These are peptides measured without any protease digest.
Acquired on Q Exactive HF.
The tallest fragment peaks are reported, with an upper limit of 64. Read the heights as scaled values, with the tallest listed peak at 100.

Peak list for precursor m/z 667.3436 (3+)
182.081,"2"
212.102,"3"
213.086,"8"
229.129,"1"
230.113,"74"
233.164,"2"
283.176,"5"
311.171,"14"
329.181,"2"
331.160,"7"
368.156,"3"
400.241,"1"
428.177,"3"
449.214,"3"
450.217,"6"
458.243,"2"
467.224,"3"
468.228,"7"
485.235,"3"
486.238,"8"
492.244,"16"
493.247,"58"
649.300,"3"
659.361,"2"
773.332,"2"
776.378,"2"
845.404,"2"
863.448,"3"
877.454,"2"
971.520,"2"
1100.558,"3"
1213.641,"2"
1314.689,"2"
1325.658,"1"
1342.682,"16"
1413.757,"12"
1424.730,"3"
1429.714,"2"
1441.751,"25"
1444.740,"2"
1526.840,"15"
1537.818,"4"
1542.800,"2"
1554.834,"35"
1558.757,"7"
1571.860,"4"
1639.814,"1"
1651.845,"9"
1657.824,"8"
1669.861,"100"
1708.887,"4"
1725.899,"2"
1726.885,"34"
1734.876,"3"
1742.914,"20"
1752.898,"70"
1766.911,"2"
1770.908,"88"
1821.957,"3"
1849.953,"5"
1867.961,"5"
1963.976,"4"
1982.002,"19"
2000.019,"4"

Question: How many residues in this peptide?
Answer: Length: 17 residues.

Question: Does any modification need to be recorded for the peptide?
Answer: None to report.

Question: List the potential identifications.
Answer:
  RSREWAGKELEVIDTPN - 99%

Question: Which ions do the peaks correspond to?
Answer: 212.102 = y2-H2O, 213.086 = y2-NH3, 230.113 = y2, 331.160 = y3, 400.241 = b3, 428.177 = y4-H2O, 971.520 = b8, 1100.558 = b9, 1213.641 = b10, 1314.689 = a11, 1325.658 = b11-NH3, 1342.682 = b11, 1413.757 = a12, 1424.730 = b12-NH3, 1441.751 = b12, 1526.840 = a13, 1537.818 = b13-NH3, 1554.834 = b13, 1651.845 = b14-H2O, 1669.861 = b14, 1742.914 = a15, 1752.898 = b15-H2O, 1770.908 = b15, 1849.953 = b16-H2O, 1867.961 = b16, 2000.019 = parent

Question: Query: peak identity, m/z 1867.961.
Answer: Ion: b16. m/z: 1867.961. Corresponds to the first 16 residues (RSREWAGKELEVIDTP), charge 1+.